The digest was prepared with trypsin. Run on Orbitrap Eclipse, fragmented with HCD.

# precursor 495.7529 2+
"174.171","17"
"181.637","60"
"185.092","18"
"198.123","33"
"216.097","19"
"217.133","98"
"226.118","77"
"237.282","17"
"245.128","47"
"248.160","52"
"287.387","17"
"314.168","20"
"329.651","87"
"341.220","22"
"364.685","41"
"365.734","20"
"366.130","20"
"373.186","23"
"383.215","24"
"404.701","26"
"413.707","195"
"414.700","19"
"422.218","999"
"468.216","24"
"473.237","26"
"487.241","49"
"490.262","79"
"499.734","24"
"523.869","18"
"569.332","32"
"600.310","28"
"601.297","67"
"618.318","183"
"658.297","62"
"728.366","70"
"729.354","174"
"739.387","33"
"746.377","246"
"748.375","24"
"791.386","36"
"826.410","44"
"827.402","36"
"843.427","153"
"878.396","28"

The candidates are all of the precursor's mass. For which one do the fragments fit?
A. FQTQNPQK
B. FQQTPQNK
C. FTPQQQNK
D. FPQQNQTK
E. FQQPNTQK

(D)
Per candidate, the matched b and y ions number 2 for A, 2 for B, 2 for C, 8 for D and 3 for E.

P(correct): 99%
Ions assigned:
ion	m/z
y(7)++	422.22
y(6)	746.38
y(7)-NH3++	413.71
y(5)	618.32
y(6)-NH3	729.35
y(7)	843.43
a(2)	217.13
y(4)	490.26
PQ internal	226.12
y(6)-H2O	728.37
y(5)-NH3	601.30
y(2)	248.16
prec-NH3++	487.24
b(2)	245.13
y(7)-NH3	826.41
y(6)-H2O++	364.69
PQ-CO internal	198.12
y(5)-H2O	600.31
y(4)-NH3	473.24
PQQN internal	468.22
b(3)	373.19